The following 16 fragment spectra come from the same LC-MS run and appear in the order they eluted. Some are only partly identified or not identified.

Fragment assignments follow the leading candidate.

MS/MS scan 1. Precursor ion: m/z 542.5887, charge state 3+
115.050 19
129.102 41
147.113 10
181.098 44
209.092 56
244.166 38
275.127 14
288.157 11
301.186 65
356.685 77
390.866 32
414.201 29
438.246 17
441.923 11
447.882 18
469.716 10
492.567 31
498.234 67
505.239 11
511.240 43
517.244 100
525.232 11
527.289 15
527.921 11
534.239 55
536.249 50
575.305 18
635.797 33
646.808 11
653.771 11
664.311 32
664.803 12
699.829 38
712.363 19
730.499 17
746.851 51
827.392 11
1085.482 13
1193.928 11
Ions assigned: 147.113 (y1+ +K), 244.166 (y2+ +P), 301.186 (y3+ +G), 438.246 (y4+ +H), 575.305 (y5+ +H), 288.157 (y5++), 712.363 (y6+ +H), 356.685 (y6++), 827.392 (y7+ +D), 414.201 (y7++), 1085.482 (y9+ +EE), 664.311 (y10++ +K(+114.04)), 699.829 (y11++ +A), 129.102 (y1-H2O+), 469.716 (y8-H2O++), 534.239 (y9-H2O++), 209.092 (b2-H2O+), 536.249 (parent-H2O+++), 275.127 (int HH)
ID: EPAK(+114.04)EEDHHHGPK isolated at M+1
Reliability: 99%
Not ruled out: nothing close
Order not fixed by the main ion series: E1-P2

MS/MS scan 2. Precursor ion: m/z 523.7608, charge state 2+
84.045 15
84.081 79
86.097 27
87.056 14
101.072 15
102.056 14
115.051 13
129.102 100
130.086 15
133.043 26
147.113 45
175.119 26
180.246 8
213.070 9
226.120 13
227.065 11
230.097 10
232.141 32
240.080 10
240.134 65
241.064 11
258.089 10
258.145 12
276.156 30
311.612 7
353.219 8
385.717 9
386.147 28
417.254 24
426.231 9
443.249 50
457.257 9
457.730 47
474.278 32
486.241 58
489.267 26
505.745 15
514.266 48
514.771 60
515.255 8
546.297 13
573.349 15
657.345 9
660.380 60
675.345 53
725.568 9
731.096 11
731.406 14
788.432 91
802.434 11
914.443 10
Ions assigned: 175.119 (y1+ +R), 232.141 (y2+ +G), 474.278 (y3+ +K(+114.04)), 573.349 (y4+ +V), 660.380 (y5+ +S), 788.432 (y6+ +Q), 443.249 (y7++ +P), 258.089 (b2+ +C(+57.02)P), 386.147 (b3+ +Q), 457.257 (y3-NH3+), 385.717 (y6-H2O++), 240.080 (b2-H2O+), 133.043 (a1+), 230.097 (a2+), 514.266 (parent-H2O++), 84.045 (imm. Q-NH3), 101.072 (imm. Q), 514.771 (parent-H2O++ 13C)
ID: C(+57.02)PQSVK(+114.04)GR isolated at M+1
Reliability: 90%
Not ruled out: nothing close
Order not fixed by the main ion series: none

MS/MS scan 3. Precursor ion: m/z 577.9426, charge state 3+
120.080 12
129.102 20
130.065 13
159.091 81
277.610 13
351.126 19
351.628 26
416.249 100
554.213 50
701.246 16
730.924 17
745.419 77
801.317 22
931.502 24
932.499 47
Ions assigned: 416.249 (y4+), 745.419 (y6+ +SK(+114.04)), 931.502 (y7+ +W), 554.213 (b4+), 277.610 (b4++), 701.246 (b5+ +M(+15.99)), 351.126 (b5++), 129.102 (y1-H2O+), 159.091 (imm. W), 351.628 (b5++ 13C), 932.499 (y7+ 13C)
ID: HC(+57.02)QQM(+15.99)VWSK(+114.04)PTAK isolated at M+1
Reliability: 90%
Not ruled out: nothing close
Order not fixed by the main ion series: H1-Q4, S8-K9, P10-K13

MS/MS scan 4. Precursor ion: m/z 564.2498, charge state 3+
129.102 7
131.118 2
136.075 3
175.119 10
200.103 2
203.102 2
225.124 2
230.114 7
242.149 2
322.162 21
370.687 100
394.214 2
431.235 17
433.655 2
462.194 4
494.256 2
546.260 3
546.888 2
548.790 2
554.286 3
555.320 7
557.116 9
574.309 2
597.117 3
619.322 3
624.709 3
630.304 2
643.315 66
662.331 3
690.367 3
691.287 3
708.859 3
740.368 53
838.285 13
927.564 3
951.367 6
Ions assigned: 175.119 (y1+ +R), 643.315 (y5+), 322.162 (y5++), 740.368 (y6+ +P), 370.687 (y6++), 951.367 (b8+), 136.075 (imm. Y)
ID: MNGYC(+57.02)LPDPFFSSR
Reliability: 30%
Not ruled out: nothing close

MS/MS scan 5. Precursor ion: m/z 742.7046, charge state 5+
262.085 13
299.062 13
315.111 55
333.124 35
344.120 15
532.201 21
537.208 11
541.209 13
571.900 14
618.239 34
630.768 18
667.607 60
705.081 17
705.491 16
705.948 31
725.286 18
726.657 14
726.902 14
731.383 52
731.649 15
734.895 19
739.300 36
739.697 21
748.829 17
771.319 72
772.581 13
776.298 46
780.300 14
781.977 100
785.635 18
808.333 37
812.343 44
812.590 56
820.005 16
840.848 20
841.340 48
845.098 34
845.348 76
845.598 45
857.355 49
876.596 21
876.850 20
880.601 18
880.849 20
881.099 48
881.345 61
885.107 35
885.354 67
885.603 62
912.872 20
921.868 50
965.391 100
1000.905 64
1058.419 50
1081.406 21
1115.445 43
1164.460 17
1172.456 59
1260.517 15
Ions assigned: 537.208 (y4+), 771.319 (y6+ +PH), 1260.517 (y9+ +SC(+57.02)K(+114.04)), 630.768 (y9++), 748.829 (y11++ +HV), 857.355 (y13++ +GC(+57.02)), 571.900 (y13+++), 921.868 (y14++ +E), 965.391 (y15++ +S), 1000.905 (y16++ +A), 667.607 (y16+++), 1058.419 (y17++ +N(+0.98)), 705.948 (y17+++), 1115.445 (y18++ +N), 1172.456 (y19++ +N), 781.977 (y19+++), 333.124 (b3+ +ATC(+57.02)), 780.300 (b6+ +MC(+57.02)R), 912.872 (y14-H2O++), 315.111 (b3-H2O+), 618.239 (b11-H2O++), 739.300 (parent-NH3^5), 262.085 (int TC(+57.02)), 344.120 (int NNN(+0.98))
ID: ATC(+57.02)MC(+57.02)RPGMTSINNN(+0.98)ASEGC(+57.02)HVSC(+57.02)K(+114.04)PHSC(+57.02)DR
Reliability: 70%
Not ruled out: ATC(+57.02)MC(+57.02)RPGMTSINN(+0.98)NASEGC(+57.02)HVSC(+57.02)K(+114.04)PHSC(+57.02)DR (15%)

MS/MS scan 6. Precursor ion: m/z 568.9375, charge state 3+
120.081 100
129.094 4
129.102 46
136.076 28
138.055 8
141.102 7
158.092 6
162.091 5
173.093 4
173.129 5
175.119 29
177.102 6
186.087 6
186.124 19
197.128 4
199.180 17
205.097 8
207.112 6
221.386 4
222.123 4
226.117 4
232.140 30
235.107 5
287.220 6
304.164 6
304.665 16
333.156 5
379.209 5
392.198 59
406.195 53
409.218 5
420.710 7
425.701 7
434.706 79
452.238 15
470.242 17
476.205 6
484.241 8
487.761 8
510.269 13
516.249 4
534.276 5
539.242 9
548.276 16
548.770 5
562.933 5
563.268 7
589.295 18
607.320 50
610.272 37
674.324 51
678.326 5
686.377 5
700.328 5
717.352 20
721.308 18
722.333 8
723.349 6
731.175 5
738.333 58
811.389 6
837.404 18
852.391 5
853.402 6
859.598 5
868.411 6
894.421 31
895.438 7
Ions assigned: 175.119 (y1+ +R), 232.140 (y2+ +G), 379.209 (y3+ +F), 539.242 (y4+ +C(+57.02)), 610.272 (y5+ +A), 738.333 (y6+ +Q), 837.404 (y7+ +V), 894.421 (y8+ +G), 516.249 (y9++ +H), 674.324 (b5+), 811.389 (b6+ +H), 406.195 (b6++), 868.411 (b7+ +G), 434.706 (b7++), 484.241 (b8++ +V), 548.276 (b9++ +Q), 158.092 (y1-NH3+), 721.308 (y6-NH3+), 425.701 (b7-H2O++), 562.933 (parent-H2O+++), 563.268 (parent-NH3+++), 177.102 (int FG-CO), 205.097 (int FG), 120.081 (imm. F)
ID: RLW(+31.99)ADHGVQAC(+57.02)FGR
Reliability: 80%
Not ruled out: nothing close

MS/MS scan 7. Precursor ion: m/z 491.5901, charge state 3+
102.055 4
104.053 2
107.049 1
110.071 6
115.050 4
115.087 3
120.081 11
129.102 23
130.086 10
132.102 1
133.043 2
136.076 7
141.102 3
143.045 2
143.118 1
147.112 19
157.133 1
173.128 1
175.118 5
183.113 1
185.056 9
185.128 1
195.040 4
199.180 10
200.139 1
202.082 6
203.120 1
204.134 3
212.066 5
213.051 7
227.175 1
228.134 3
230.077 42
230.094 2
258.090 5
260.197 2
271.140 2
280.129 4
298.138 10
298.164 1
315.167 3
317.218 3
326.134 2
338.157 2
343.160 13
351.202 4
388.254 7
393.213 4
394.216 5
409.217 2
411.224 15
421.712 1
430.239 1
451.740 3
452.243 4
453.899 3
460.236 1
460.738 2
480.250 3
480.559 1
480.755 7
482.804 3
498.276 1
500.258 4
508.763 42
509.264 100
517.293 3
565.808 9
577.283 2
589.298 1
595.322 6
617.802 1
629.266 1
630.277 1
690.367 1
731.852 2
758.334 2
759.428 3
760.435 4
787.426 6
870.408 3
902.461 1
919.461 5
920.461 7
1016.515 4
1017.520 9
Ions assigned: 147.112 (y1+ +K), 260.197 (y2+ +L), 317.218 (y3+ +G), 388.254 (y4+ +A), 517.293 (y5+ +E), 759.428 (y6+ +K(+114.04)), 919.461 (y7+ +C(+57.02)), 460.236 (y7++), 1016.515 (y8+ +P), 508.763 (y8++), 230.077 (b2+ +DN), 343.160 (b3+ +L), 129.102 (y1-H2O+), 130.086 (y1-NH3+), 212.066 (b2-H2O+), 213.051 (b2-NH3+), 326.134 (b3-NH3+), 202.082 (a2+), 315.167 (a3+), 629.266 (int PC(+57.02)K(+114.04)E), 102.055 (imm. E), 133.043 (imm. C(cam)), 460.738 (y7++ 13C), 509.264 (y8++ 13C), 760.435 (y6+ 13C), 920.461 (y7+ 13C), 1017.520 (y8+ 13C)
ID: DNLIPC(+57.02)K(+114.04)EAGLK isolated at M+1
Reliability: 99%
Not ruled out: nothing close
Order not fixed by the main ion series: D1-N2

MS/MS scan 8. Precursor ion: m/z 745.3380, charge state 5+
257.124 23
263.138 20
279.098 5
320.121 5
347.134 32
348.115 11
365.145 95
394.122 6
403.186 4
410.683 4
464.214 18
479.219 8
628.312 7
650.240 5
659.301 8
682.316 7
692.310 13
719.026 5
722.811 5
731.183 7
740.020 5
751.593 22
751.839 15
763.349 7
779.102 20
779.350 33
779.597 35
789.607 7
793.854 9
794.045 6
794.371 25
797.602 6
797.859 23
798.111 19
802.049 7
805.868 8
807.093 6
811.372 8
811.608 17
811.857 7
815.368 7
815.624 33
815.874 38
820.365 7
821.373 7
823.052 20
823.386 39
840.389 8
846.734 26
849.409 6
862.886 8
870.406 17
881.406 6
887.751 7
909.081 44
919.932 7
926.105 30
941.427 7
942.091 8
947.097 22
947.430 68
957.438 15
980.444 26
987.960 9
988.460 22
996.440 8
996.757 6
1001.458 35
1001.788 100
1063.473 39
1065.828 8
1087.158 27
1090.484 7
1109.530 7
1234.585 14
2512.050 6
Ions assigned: 692.310 (y6+), 820.365 (y7+ +Q), 410.683 (y7++), 957.438 (y8+ +H), 479.219 (y8++), 628.312 (y11++ +NAL), 805.868 (y14++ +SHM), 862.886 (y15++ +N), 987.960 (y17++ +HL), 794.045 (y19+++ +YK(+114.04)), 823.052 (y20+++ +S), 846.734 (y21+++ +A), 870.406 (y22+++ +A), 947.097 (y24+++ +DD), 1001.458 (y25+++ +Y), 365.145 (b3+ +NSY), 464.214 (b4+ +V), 779.350 (b20+++), 347.134 (b3-H2O+), 348.115 (b3-NH3+), 257.124 (int AGQ), 394.122 (int YDD), 821.373 (y7+ 13C), 823.386 (y20+++ 13C), 947.430 (y24+++ 13C), 988.460 (y17++ 13C), 1001.788 (y25+++ 13C)
ID: NSYVAGQYDDAASYK(+114.04)HLNSHMNALHQGM(+15.99)QANR isolated at M+1
Reliability: 90%
Not ruled out: NSYVAGQYDDAASYK(+114.04)HLN(+0.98)SHMNALHQGM(+15.99)QANR (5%)
A deamidated peptide is hard to tell from a heavier isotope of the unmodified one.
Order not fixed by the main ion series: N1-Y3, A5-Q7, Y14-K15, H16-L17, S19-H20, N22-L24, G27-R32

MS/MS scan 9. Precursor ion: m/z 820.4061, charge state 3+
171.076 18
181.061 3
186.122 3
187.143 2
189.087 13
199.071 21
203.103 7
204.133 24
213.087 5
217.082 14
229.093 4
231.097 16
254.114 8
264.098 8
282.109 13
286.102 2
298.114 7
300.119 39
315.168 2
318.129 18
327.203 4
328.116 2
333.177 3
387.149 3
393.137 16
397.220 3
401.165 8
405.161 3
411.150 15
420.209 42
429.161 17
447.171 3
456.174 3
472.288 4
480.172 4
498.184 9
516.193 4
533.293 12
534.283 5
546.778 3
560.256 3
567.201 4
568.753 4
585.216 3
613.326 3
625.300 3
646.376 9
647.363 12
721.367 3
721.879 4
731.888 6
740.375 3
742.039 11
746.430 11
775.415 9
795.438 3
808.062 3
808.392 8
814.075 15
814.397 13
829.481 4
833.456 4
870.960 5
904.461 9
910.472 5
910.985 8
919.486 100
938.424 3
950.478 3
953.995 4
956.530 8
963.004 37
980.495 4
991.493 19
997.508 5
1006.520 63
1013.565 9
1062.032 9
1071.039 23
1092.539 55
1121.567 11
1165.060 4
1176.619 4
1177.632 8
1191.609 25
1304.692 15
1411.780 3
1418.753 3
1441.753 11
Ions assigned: 204.133 (y2+ +GK), 333.177 (y3+ +E), 420.209 (y4+ +S), 533.293 (y5+ +I), 646.376 (y6+ +L), 775.415 (y7+ +E), 904.461 (y8+ +E), 991.493 (y9+ +S), 1092.539 (y10+ +T), 546.778 (y10++), 1191.609 (y11+ +V), 1304.692 (y12+ +L), 1441.753 (y13+ +H), 870.960 (y15++ +GK(+114.04)), 919.486 (y16++ +P), 963.004 (y17++ +S), 1006.520 (y18++ +S), 1071.039 (y19++ +E), 1121.567 (y20++ +T), 217.082 (b2+ +ES), 318.129 (b3+ +T), 447.171 (b4+ +E), 186.122 (y2-H2O+), 315.168 (y3-H2O+), 910.472 (y16-H2O++), 953.995 (y17-H2O++), 997.508 (y18-H2O++), 1062.032 (y19-H2O++), 199.071 (b2-H2O+), 300.119 (b3-H2O+), 429.161 (b4-H2O+), 516.193 (b5-H2O+), 568.753 (b10-H2O++), 189.087 (a2+), 814.397 (parent-NH3+++), 203.103 (int TE-CO), 213.087 (int TE-H2O), 231.097 (int TE), 397.220 (int PGK(+114.04)), 401.165 (int ESSP), 405.161 (int STES), 647.363 (int PGK(+114.04)HL), 746.430 (int PGK(+114.04)HLV)
ID: ESTESSPGK(+114.04)HLVTSEELISEGK isolated at M+1
Reliability: 99%
Not ruled out: nothing close
Order not fixed by the main ion series: E1-S2, G8-K9, G21-K22

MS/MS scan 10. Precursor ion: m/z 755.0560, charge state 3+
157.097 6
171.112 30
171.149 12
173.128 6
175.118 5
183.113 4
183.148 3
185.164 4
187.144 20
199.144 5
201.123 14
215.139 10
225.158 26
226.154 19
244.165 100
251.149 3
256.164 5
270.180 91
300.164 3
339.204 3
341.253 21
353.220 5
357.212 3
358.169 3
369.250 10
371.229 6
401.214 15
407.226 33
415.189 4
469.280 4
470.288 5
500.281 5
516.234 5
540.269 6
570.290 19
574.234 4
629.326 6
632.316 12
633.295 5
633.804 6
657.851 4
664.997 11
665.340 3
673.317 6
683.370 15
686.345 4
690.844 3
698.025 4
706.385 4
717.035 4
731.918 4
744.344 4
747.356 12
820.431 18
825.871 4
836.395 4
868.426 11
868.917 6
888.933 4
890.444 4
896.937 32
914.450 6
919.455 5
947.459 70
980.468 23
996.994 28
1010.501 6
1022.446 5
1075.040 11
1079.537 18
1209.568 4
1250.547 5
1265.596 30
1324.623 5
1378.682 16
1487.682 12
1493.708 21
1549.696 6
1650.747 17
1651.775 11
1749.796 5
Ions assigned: 244.165 (y2+ +PK), 407.226 (y3+ +Y), 570.290 (y4+ +Y), 683.370 (y5+ +L), 820.431 (y6+ +H), 980.468 (y7+ +C(+57.02)), 1079.537 (y8+ +V), 540.269 (y8++), 1265.596 (y10+ +GE), 633.295 (y10++), 1378.682 (y11+ +L), 1493.708 (y12+ +D), 747.356 (y12++), 868.426 (y13++ +K(+114.04)), 896.937 (y14++ +G), 947.459 (y15++ +T), 996.994 (y16++ +V), 664.997 (y16+++), 698.025 (y17+++ +V), 1075.040 (y18++ +G), 171.112 (b2+ +LG), 270.180 (b3+ +V), 369.250 (b4+ +V), 226.154 (y2-H2O+), 919.455 (b16-H2O++), 341.253 (a4+), 157.097 (int GV), 171.149 (int VV-CO), 173.128 (int VT-CO), 183.113 (int VT-H2O), 199.144 (int VV), 201.123 (int VT), 251.149 (int HL), 256.164 (int GVV), 300.164 (int GK(+114.04)), 357.212 (int GVVT), 358.169 (int K(+114.04)D), 401.214 (int TGK(+114.04)), 415.189 (int GK(+114.04)D), 500.281 (int VTGK(+114.04))
ID: LGVVTGK(+114.04)DLGEVC(+57.02)HLYYPK isolated at M+1
Reliability: 99%
Not ruled out: nothing close
Order not fixed by the main ion series: G10-E11, P18-K19

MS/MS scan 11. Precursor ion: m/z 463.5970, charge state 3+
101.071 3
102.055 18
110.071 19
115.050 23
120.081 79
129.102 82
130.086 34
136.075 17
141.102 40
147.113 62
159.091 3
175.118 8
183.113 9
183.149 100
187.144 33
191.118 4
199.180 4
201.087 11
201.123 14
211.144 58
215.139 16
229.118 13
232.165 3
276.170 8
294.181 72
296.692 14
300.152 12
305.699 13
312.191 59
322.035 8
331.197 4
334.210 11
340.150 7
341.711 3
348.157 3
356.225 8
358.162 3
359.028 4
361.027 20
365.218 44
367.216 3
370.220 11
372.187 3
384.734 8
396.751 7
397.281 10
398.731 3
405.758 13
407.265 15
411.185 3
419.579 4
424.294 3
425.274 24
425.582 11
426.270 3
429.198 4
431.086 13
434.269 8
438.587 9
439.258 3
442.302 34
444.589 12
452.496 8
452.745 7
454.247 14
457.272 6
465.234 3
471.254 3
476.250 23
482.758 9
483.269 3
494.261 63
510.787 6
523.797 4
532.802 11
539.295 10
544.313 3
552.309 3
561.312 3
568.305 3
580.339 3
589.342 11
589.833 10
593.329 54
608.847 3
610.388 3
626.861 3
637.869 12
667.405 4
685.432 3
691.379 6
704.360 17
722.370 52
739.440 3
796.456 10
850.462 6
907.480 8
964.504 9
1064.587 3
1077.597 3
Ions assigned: 147.113 (y1+ +K), 294.181 (y2+ +F), 365.218 (y3+ +A), 183.113 (y3++), 494.261 (y4+ +E), 593.329 (y5+ +V), 722.370 (y6+ +E), 964.504 (y7+ +K(+114.04)), 482.758 (y7++), 1077.597 (y8+ +L), 539.295 (y8++), 211.144 (b2+ +PL), 312.191 (b3+ +T), 425.274 (b4+ +L), 334.210 (b5++ +K(+114.04)), 796.456 (b6+ +E), 398.731 (b6++), 129.102 (y1-H2O+), 130.086 (y1-NH3+), 276.170 (y2-H2O+), 476.250 (y4-H2O+), 704.360 (y6-H2O+), 407.265 (b4-H2O+), 439.258 (b7-H2O++), 183.149 (a2+), 397.281 (a4+), 187.144 (int LT-CO), 201.087 (int EA), 201.123 (int EV-CO), 215.139 (int LT), 229.118 (int EV), 340.150 (int EVE-H2O), 348.157 (int EAF), 358.162 (int EVE), 372.187 (int K(+114.04)E), 429.198 (int EVEA), 471.254 (int K(+114.04)EV), 102.055 (imm. E), 120.081 (imm. F)
ID: PLTLK(+114.04)EVEAFK
Reliability: 99%
Not ruled out: nothing close
Precursor mass error: -1.4 ppm
Order not fixed by the main ion series: P1-L2

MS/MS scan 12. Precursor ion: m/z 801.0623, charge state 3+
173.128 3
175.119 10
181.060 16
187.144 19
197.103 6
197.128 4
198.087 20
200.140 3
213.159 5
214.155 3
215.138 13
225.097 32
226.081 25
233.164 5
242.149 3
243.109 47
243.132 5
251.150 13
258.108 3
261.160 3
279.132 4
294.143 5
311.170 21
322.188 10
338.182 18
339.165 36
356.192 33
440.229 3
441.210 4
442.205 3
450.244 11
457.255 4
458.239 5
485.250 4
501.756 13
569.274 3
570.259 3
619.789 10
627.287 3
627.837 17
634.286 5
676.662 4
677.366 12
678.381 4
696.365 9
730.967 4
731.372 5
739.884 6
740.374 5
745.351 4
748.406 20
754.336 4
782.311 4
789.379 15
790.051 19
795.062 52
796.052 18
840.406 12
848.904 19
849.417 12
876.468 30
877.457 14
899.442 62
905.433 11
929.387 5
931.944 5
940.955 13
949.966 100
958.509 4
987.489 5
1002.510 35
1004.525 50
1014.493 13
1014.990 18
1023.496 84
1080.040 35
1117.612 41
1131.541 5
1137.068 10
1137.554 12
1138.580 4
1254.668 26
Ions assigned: 175.119 (y1+ +R), 322.188 (y2+ +F), 450.244 (y3+ +Q), 677.366 (y5+ +NI), 748.406 (y6+ +A), 876.468 (y7+ +Q), 1004.525 (y8+ +Q), 1117.612 (y9+ +L), 1254.668 (y10+ +H), 627.837 (y10++), 696.365 (y11++ +H), 739.884 (y12++ +S), 899.442 (y14++ +TW(+31.99)), 949.966 (y15++ +T), 1023.496 (y16++ +F), 1080.040 (y17++ +L), 1137.068 (y18++ +N), 243.109 (b2+ +QN), 356.192 (b3+ +L), 987.489 (y8-NH3+), 840.406 (y13-NH3++), 940.955 (y15-H2O++), 1014.493 (y16-H2O++), 1014.990 (y16-NH3++), 225.097 (b2-H2O+), 226.081 (b2-NH3+), 338.182 (b3-H2O+), 339.165 (b3-NH3+), 485.250 (b4-H2O+), 795.062 (parent-H2O+++), 214.155 (int LQ-CO), 233.164 (int LF-CO), 242.149 (int LQ), 251.150 (int HL), 261.160 (int LF), 442.205 (int QQAN)
ID: QNLFTTW(+31.99)SHHLQQANIQFR
Reliability: 90%
Not ruled out: nothing close
Precursor mass error: -3.0 ppm
Order not fixed by the main ion series: T6-W7, N15-I16

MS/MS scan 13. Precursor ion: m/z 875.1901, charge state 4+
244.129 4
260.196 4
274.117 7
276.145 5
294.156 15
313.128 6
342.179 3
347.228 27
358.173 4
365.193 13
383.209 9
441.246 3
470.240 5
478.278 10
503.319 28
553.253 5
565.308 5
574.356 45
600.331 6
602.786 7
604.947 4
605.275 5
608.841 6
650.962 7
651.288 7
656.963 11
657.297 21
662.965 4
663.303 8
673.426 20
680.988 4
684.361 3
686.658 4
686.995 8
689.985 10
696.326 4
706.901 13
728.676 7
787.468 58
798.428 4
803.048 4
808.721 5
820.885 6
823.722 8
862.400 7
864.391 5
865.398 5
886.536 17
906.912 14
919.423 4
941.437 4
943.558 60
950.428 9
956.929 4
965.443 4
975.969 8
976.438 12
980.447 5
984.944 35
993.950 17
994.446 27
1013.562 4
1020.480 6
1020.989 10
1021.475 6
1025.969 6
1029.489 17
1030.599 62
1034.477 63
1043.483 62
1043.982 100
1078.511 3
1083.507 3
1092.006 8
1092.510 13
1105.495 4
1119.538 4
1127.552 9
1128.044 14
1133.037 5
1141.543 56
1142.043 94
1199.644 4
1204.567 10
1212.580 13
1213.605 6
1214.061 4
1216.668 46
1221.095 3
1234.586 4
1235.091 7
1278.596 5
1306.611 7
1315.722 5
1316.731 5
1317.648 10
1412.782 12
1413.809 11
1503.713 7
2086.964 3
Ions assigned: 260.196 (y2+ +LK), 347.228 (y3+ +S), 503.319 (y5+ +GV), 574.356 (y6+ +A), 673.426 (y7+ +V), 787.468 (y8+ +N), 886.536 (y9+ +V), 943.558 (y10+ +G), 1030.599 (y11+ +S), 1216.668 (y12+ +W), 608.841 (y12++), 1315.722 (y13+ +V), 1412.782 (y14+ +P), 706.901 (y14++), 798.428 (y24+++), 294.156 (b3+ +GVH), 365.193 (b4+ +A), 478.278 (b5+ +L), 565.308 (b6+ +S), 862.400 (b8+ +C(+57.02)H), 919.423 (b9+ +G), 1105.495 (b10+ +W), 553.253 (b10++), 1204.567 (b11+ +V), 602.786 (b11++), 1317.648 (b12+ +L), 1503.713 (b14+ +GE), 820.885 (b15++ +H), 906.912 (b17++ +GD), 604.947 (b17+++), 950.428 (b18++ +S), 993.950 (b19++ +S), 662.965 (b19+++), 1043.483 (b20++ +V), 1092.006 (b21++ +P), 1141.543 (b22++ +V), 1234.586 (b23++ +W), 1306.611 (b25++ +SG), 1013.562 (y11-NH3+), 1199.644 (y12-NH3+), 600.331 (y12-NH3++), 276.145 (b3-H2O+), 941.437 (b18-H2O++), 984.944 (b19-H2O++), 1034.477 (b20-H2O++), 244.129 (int SGV), 274.117 (int WS), 342.179 (int NVAG), 358.173 (int SGVN), 383.209 (int PVW), 470.240 (int PVWS), 663.303 (b19+++ 13C), 994.446 (b19++ 13C), 1043.982 (b20++ 13C), 1092.510 (b21++ 13C), 1142.043 (b22++ 13C), 1235.091 (b23++ 13C), 1316.731 (y13+ 13C)
ID: GVHALSC(+57.02)HGWVLGEHGDSSVPVWSGVNVAGVSLK
Reliability: 99%
Not ruled out: nothing close
Precursor mass error: +0.1 ppm
Order not fixed by the main ion series: G1-H3, C7-H8, G13-E14, G16-D17, G30-V31, L33-K34

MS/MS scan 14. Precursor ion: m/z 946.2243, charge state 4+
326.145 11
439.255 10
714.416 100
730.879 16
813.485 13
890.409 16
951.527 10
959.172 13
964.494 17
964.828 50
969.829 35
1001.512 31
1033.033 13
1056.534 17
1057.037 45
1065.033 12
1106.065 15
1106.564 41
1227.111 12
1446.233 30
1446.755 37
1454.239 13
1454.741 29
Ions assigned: 714.416 (y6+), 813.485 (y7+ +V), 1056.534 (y17++), 1106.065 (y18++ +V), 1227.111 (y20++ +NQ), 1446.233 (y24++), 964.494 (y24+++), 890.409 (b10+), 326.145 (b5-H2O+), 1106.564 (b21-H2O++), 439.255 (int PLLD), 964.828 (y24+++ 13C), 1057.037 (y17++ 13C)
ID: AGGSASAM(+15.99)LQPLLDNQVGFK(+114.04)NMQNVEHVPLTLDR isolated at M+1
Reliability: 55%
Not ruled out: nothing close

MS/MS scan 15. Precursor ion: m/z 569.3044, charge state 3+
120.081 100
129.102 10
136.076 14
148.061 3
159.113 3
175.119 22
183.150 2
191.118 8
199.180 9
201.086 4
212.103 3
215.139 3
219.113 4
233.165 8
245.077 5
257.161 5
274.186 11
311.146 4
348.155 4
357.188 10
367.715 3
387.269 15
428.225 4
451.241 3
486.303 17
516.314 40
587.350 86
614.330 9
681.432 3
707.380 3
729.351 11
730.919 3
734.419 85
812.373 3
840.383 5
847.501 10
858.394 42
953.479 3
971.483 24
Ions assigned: 175.119 (y1+ +R), 274.186 (y2+ +V), 387.269 (y3+ +I), 516.314 (y4+ +E), 587.350 (y5+ +A), 734.419 (y6+ +F), 367.715 (y6++), 847.501 (y7+ +L), 357.188 (b2+ +NK(+114.04)), 428.225 (b3+ +A), 614.330 (b5+ +SV), 729.351 (b6+ +D), 858.394 (b7+ +E), 971.483 (b8+ +L), 257.161 (y2-NH3+), 840.383 (b7-H2O+), 191.118 (int FA-CO), 201.086 (int AE), 219.113 (int FA), 245.077 (int DE), 348.155 (int FAE), 120.081 (imm. F)
ID: NK(+114.04)ASVDELFAEIVR isolated at M+1
Reliability: 99%
Not ruled out: nothing close
Order not fixed by the main ion series: N1-K2, S4-V5

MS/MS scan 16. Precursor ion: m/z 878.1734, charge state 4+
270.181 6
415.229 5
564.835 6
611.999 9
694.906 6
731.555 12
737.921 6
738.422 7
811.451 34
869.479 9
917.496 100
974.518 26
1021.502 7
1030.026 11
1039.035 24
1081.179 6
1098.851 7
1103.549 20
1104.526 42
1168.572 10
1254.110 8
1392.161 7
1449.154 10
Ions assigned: 737.921 (y13++), 811.451 (y14++ +F), 917.496 (y16++ +PD), 611.999 (y16+++), 974.518 (y17++ +N), 1039.035 (y18++ +E), 1103.549 (y19++ +E), 270.181 (b3+ +VVA), 1030.026 (y18-H2O++), 415.229 (int ATK(+114.04)), 738.422 (y13++ 13C)
ID: VVATK(+114.04)DC(+57.02)DGNEEENPDFSFLAVGDRLEVLR isolated at M+1
Reliability: 60%
Not ruled out: nothing close

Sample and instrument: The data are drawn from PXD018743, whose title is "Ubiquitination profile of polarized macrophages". The sample analysed here came from Mus musculus. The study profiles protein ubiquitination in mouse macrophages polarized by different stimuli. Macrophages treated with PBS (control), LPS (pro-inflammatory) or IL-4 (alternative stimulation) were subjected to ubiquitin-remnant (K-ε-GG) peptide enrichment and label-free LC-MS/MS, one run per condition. The sample: material: macrophages; treatment: interleukin-4; extract: K-ε-GG ubiquitin remnant peptide enrichment. enzyme=trypsin. MS instrument: Q Exactive | fragmentation: HCD.